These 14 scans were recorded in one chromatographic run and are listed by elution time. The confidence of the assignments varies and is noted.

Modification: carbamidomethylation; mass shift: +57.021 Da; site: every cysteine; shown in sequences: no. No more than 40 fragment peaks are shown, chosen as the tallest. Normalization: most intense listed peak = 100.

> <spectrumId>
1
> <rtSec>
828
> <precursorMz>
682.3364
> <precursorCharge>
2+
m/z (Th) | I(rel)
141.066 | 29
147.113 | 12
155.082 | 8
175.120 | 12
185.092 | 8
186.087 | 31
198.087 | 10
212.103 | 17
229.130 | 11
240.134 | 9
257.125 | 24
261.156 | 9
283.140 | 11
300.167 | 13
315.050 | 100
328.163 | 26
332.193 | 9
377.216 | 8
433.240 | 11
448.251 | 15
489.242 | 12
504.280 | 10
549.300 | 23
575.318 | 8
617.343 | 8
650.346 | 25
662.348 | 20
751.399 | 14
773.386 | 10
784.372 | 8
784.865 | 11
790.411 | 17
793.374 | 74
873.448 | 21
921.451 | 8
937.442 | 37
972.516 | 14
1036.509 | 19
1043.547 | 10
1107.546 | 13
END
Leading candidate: GGAAAVM(+15.99)QSAATANK [firm]
Backbone bonds with an ion: 12 of 14; Neutral mass: 1362.658 Da; Stretches of unproven order: G1-A3
Marked peaks: 147.11 = y1 | 186.09 = b3 | 229.13 = a4 | 257.13 = b4 | 261.16 = y2 | 300.17 = a5 | 328.16 = b5 | 332.19 = y3 | 433.24 = y4 | 504.28 = y5 | 575.32 = y6 | 662.35 = y7 | 773.39 = y8-NH3 | 790.41 = y8 | 873.45 = y9-CH4SO | 937.44 = y9 | 972.52 = y10-CH4SO | 1036.51 = y10 | 1043.55 = y11-CH4SO | 1107.55 = y11

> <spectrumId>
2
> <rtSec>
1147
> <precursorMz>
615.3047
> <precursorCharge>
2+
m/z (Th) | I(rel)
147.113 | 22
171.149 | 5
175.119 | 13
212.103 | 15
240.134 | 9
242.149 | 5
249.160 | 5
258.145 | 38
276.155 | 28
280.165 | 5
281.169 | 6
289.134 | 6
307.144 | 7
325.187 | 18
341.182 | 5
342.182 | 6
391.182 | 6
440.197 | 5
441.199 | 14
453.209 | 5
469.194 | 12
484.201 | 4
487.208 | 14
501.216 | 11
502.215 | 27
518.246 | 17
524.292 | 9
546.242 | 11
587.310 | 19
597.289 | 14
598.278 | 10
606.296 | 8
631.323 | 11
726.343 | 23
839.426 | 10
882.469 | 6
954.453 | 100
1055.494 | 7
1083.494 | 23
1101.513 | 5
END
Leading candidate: (-17.03)-QLSREELDEK [firm]
Backbone bonds with an ion: 4 of 9; Neutral mass: 1228.595 Da; Stretches of unproven order: Q1-E6
Marked peaks: 147.11 = y1 | 258.15 = y2-H2O | 276.16 = y2 | 391.18 = y3 | 606.30 = prec-H2O 2+ | 726.34 = b6 | 839.43 = b7 | 954.45 = b8 | 1055.49 = a9 | 1083.49 = b9

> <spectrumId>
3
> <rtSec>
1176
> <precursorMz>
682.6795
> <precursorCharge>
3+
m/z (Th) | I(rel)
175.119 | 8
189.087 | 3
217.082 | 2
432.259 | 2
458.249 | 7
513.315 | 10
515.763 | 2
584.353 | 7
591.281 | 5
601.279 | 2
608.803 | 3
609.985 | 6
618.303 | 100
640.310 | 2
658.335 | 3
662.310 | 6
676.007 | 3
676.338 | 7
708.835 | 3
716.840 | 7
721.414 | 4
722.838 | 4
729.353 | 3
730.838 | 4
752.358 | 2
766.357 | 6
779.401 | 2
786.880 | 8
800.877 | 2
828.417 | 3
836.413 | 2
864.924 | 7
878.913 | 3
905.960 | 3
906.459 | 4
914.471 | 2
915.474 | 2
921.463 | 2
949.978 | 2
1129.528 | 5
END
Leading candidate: FGLGVGVHNEEGRDEFRK [good]
Backbone bonds with an ion: 7 of 17; Neutral mass: 2045.017 Da; Stretches of unproven order: G6-V7, N9-K18
Marked peaks: 640.31 = y10 2+ | 676.34 = y5-H2O | 708.84 = y11 2+ | 786.88 = y13 2+ | 836.41 = y14 2+ | 864.92 = y15 2+ | 921.46 = y16 2+ | 949.98 = y17 2+

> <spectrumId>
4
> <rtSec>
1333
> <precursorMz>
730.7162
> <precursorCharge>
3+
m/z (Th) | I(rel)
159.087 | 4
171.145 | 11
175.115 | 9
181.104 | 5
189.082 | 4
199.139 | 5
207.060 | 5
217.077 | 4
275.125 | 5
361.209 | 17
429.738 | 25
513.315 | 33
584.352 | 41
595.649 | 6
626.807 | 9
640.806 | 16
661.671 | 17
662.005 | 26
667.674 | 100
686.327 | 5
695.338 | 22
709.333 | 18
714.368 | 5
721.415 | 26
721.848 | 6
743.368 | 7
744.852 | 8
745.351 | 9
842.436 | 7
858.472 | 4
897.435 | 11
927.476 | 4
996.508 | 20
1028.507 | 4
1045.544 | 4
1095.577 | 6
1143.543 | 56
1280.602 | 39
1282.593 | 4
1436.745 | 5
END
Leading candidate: VVSGPGEKPMIVVSYKNEEK [tentative]
Neutral mass: 2189.127 Da
Marked peaks: 897.44 = y7 | 996.51 = y8 | 1095.58 = b11 | 1436.75 = y12

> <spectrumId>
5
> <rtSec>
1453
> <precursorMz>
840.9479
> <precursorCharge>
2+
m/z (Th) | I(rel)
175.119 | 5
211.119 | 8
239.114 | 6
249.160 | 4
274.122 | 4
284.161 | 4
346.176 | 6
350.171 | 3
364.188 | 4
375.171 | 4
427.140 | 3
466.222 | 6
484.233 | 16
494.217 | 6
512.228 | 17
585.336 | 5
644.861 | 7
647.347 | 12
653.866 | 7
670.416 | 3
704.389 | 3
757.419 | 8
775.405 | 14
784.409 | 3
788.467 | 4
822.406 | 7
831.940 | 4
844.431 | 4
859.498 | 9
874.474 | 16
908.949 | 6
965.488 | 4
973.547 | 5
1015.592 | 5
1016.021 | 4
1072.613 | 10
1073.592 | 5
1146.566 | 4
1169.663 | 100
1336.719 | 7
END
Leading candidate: LCTHPGGVAASLTVAAR [firm]
Backbone bonds with an ion: 9 of 16; Neutral mass: 1679.881 Da; Stretches of unproven order: G7-V8, A10-A16
Marked peaks: 175.12 = y1 | 211.12 = internal TH-CO | 239.11 = internal TH | 274.12 = b2 | 375.17 = b3 | 484.23 = a4 | 494.22 = b4-H2O | 512.23 = b4 | 585.34 = y13 2+ | 644.86 = y14-H2O 2+ | 653.87 = y14 2+ | 704.39 = y15 2+ | 775.41 = y16-H2O 2+ | 784.41 = y16 2+ | 788.47 = y8 | 831.94 = prec-H2O 2+ | 859.50 = y9 | 1015.59 = y11 | 1072.61 = y12 | 1146.57 = b12-H2O | 1169.66 = y13

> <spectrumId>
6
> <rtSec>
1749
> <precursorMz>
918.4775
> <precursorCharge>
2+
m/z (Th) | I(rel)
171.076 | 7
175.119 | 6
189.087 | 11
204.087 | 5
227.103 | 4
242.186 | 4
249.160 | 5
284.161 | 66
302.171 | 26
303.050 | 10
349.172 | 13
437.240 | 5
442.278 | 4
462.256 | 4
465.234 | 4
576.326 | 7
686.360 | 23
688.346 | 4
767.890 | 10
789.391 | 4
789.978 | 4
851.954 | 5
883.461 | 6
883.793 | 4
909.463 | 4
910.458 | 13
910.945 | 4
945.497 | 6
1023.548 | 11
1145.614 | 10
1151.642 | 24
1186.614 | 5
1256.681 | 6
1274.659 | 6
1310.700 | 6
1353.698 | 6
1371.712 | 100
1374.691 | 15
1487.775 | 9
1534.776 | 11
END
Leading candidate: STLYPESIRTPEIKSD [firm]
Backbone bonds with an ion: 10 of 15; Neutral mass: 1834.940 Da; Stretches of unproven order: S1-T2, S7-I8, R9-T10, P11-E12, K14-S15
Marked peaks: 171.08 = b2-H2O | 189.09 = b2 | 227.10 = internal PE | 242.19 = internal IK | 284.16 = b3-H2O | 302.17 = b3 | 349.17 = y3 | 437.24 = a4 | 462.26 = y4 | 465.23 = b4 | 686.36 = y12 2+ | 688.35 = y6 | 767.89 = y13 2+ | 851.95 = b15 2+ | 909.46 = prec-H2O 2+ | 945.50 = y8 | 1145.61 = y10 | 1274.66 = y11 | 1353.70 = y12-H2O | 1371.71 = y12 | 1374.69 = b12 | 1487.78 = b13 | 1534.78 = y13

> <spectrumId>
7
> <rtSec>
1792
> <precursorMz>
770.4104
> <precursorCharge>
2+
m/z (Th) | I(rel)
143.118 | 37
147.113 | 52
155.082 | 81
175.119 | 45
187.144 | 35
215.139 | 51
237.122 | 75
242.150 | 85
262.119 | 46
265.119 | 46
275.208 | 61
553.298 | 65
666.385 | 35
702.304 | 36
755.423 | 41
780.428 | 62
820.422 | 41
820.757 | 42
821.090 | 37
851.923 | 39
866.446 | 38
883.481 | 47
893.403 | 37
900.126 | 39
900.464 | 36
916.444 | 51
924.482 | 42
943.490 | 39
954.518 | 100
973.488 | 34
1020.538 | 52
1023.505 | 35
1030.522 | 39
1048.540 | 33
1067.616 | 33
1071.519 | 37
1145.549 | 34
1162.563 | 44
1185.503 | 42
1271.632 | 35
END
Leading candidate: ELTEIAQAAYFRK [good]
Backbone bonds with an ion: 4 of 12; Neutral mass: 1538.806 Da; Stretches of unproven order: E1-I5, A8-R12
Marked peaks: 147.11 = y1 | 215.14 = a2 | 755.42 = y6 | 866.45 = y7-NH3 | 883.48 = y7 | 954.52 = y8

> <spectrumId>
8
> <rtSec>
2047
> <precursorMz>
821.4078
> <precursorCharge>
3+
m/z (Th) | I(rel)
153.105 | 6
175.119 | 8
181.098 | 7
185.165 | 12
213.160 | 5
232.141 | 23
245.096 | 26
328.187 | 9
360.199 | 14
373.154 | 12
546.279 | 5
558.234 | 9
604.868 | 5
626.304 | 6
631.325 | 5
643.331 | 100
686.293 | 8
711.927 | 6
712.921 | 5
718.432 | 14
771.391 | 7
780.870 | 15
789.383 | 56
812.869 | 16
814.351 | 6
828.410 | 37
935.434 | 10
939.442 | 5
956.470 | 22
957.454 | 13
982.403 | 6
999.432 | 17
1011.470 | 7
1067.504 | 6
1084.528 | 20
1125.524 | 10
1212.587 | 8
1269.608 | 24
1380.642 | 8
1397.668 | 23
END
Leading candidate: IVDICEKGDSFIKEQTASMYK [tentative]
Neutral mass: 2461.202 Da
Marked peaks: 185.17 = a2 | 213.16 = b2 | 328.19 = b3 | 939.44 = y8-H2O | 1011.47 = y17 2+ | 1067.50 = y9-H2O | 1125.52 = y19 2+

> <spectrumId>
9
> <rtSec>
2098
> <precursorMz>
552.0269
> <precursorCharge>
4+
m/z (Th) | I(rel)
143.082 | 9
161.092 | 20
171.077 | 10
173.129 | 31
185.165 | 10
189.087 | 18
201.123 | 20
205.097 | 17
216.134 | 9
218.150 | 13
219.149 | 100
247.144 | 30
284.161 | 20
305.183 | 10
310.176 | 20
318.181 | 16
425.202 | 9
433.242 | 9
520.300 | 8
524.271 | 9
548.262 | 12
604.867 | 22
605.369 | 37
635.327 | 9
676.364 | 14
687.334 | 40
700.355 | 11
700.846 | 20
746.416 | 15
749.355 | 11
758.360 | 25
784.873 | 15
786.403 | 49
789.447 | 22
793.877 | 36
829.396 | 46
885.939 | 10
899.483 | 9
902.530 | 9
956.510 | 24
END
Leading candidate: FVTSLAADMDDHILKNESKA [firm]
Backbone bonds with an ion: 14 of 19; Neutral mass: 2204.078 Da; Stretches of unproven order: F1-V2, T3-S4, N16-E17, K19-A20
Marked peaks: 143.08 = internal AA | 161.09 = internal TS-CO | 171.08 = internal TS-H2O | 189.09 = internal TS | 201.12 = y2-NH3 | 216.13 = internal SK | 218.15 = y2 | 219.15 = a2 | 247.14 = b2 | 305.18 = y3 | 520.30 = y9 2+ | 548.26 = y5 | 635.33 = y11 2+ | 676.36 = y6 | 700.85 = y12 2+ | 749.36 = y13-H2O 2+ | 758.36 = y13 2+ | 784.87 = y14-H2O 2+ | 789.45 = y7 | 793.88 = y14 2+ | 829.40 = y15 2+ | 885.94 = y16 2+ | 902.53 = y8
Probably co-isolated: FGLVYVDYK [z=2] - 205.10 = b2 | 310.18 = y2 | 318.18 = b3 | 425.20 = y3 | 524.27 = y4 | 687.33 = y5 | 786.40 = y6 | 899.48 = y7 | 956.51 = y8

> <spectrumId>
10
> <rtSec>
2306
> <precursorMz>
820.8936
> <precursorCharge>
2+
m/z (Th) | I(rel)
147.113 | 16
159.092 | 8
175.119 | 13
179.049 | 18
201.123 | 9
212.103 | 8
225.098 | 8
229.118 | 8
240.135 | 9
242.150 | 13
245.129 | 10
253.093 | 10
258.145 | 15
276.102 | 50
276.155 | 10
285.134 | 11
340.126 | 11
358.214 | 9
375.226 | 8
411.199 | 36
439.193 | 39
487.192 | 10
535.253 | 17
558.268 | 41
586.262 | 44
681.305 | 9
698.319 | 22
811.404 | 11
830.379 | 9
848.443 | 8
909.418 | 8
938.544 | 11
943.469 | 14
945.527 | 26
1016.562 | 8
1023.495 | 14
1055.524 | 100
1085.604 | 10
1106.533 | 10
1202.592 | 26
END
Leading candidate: VSDHFPFIYCVEK [firm]
Backbone bonds with an ion: 8 of 12; Neutral mass: 1639.773 Da; Stretches of unproven order: V1-H4, P6-F7
Marked peaks: 147.11 = y1 | 201.12 = internal VE-CO | 225.10 = internal DH-CO | 229.12 = internal VE | 245.13 = internal FP | 253.09 = internal DH | 258.15 = y2-H2O | 276.16 = y2 | 285.13 = internal HF | 340.13 = internal SDH | 358.21 = internal PFI | 375.23 = y3 | 411.20 = a4 | 439.19 = b4 | 487.19 = internal SDHF | 535.25 = y4 | 558.27 = a5 | 586.26 = b5 | 681.31 = internal PFIYC | 698.32 = y5 | 811.40 = y6 | 830.38 = b7 | 943.47 = b8 | 1055.52 = y8 | 1106.53 = b9 | 1202.59 = y9

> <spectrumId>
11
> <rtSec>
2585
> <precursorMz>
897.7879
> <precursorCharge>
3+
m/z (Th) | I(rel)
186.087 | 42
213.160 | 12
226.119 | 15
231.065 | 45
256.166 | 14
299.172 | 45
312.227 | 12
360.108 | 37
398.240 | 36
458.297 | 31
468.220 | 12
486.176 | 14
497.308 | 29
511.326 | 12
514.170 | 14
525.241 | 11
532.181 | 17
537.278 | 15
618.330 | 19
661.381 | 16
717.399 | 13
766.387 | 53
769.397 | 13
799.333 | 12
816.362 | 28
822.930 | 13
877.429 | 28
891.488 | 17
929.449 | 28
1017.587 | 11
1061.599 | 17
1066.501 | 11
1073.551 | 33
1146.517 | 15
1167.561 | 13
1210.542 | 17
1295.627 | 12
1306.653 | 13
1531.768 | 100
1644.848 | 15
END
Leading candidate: GVVATTDAVEGCTGVNVAVMVGGFPRK [tentative]
Neutral mass: 2690.342 Da
Marked peaks: 256.17 = b3 | 661.38 = y6 | 891.49 = y8 | 1061.60 = y10

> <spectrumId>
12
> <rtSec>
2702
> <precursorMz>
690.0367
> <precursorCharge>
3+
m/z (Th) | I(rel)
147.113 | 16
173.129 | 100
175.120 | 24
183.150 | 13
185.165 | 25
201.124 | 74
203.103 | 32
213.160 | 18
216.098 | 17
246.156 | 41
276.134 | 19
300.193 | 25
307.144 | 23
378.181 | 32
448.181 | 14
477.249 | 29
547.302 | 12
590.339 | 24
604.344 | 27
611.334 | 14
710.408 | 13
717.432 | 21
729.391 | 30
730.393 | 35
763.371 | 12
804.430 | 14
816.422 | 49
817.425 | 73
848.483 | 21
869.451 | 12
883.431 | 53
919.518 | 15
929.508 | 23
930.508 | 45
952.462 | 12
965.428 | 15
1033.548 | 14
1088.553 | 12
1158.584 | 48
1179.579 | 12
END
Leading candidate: SLVLVNHFPDAADVIVACK [firm]
Backbone bonds with an ion: 9 of 18; Neutral mass: 2067.088 Da; Stretches of unproven order: S1-L2, L4-F8, P9-A12, D13-V14
Marked peaks: 147.11 = y1 | 173.13 = a2 | 201.12 = b2 | 300.19 = b3 | 307.14 = y2 | 378.18 = y3 | 477.25 = y4 | 590.34 = y5 | 804.43 = y7 | 1158.58 = y11

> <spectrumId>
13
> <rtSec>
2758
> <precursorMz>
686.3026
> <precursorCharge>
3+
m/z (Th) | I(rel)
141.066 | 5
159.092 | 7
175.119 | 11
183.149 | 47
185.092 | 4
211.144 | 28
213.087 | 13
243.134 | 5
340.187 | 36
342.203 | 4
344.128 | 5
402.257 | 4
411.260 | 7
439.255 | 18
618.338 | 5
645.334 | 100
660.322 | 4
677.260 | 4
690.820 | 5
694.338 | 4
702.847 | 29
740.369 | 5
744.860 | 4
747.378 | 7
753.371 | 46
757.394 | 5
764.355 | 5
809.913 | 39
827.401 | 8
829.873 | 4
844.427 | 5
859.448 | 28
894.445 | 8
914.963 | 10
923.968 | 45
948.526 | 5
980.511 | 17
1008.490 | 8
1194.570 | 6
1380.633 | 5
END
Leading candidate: ADPDMFGEWNFEEWKR [good]
Backbone bonds with an ion: 9 of 15; Neutral mass: 2055.886 Da; Stretches of unproven order: A1-D4, G7-E8, E13-K15
Marked peaks: 159.09 = immonium W | 175.12 = y1 | 618.34 = y4 | 677.26 = b6 | 690.82 = y10 2+ | 747.38 = y5 | 764.36 = y11 2+ | 829.87 = y12 2+ | 894.45 = y6 | 1008.49 = y7 | 1194.57 = y8 | 1380.63 = y10

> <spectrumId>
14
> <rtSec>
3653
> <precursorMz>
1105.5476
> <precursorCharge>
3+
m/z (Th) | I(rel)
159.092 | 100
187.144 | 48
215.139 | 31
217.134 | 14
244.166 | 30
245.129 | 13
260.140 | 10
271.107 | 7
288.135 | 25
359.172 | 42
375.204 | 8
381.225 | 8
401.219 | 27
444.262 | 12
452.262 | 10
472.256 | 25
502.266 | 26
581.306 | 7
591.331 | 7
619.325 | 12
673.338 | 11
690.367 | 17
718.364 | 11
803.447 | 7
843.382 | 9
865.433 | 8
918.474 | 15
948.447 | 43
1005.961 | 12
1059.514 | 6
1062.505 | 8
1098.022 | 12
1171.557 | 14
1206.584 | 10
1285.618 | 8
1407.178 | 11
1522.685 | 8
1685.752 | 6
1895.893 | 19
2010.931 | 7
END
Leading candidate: TLWTPFNLFAIDPIYSNDFGHFHEAHPK [firm]
Backbone bonds with an ion: 18 of 27; Neutral mass: 3313.621 Da; Stretches of unproven order: T1-L2, P5-L8, P13-I14, S16-D18, G20-H21, P27-K28
Marked peaks: 159.09 = immonium W | 187.14 = a2 | 215.14 = b2 | 217.13 = internal PF-CO | 244.17 = y2 | 245.13 = internal PF | 260.14 = internal WT-CO | 288.14 = internal WT | 359.17 = internal PFN | 375.20 = internal FNL | 381.23 = y3 | 401.22 = b3 | 452.26 = y4 | 472.26 = internal PFNL | 502.27 = b4 | 581.31 = y5 | 619.33 = internal PFNLF | 690.37 = internal PFNLFA | 718.36 = y6 | 843.38 = y14 2+ | 865.43 = y7 | 948.45 = y16 2+ | 1005.96 = y17 2+ | 1059.51 = y9 | 1062.51 = y18 2+ | 1098.02 = y19 2+ | 1171.56 = y20 2+ | 1206.58 = y10 | 1407.18 = y24 2+ | 1522.69 = y13 | 1685.75 = y14 | 1895.89 = y16 | 2010.93 = y17

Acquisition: The sample derives from Arabidopsis thaliana. The sample: strain: Columbia-0; material: germinating seeds; genotype: wild type; extract: total protein, chloroform/methanol precipitation, tryptic digest. The proteins underwent trypsin digestion. Acquisition details: instrument Q Exactive HF, fragmentation HCD.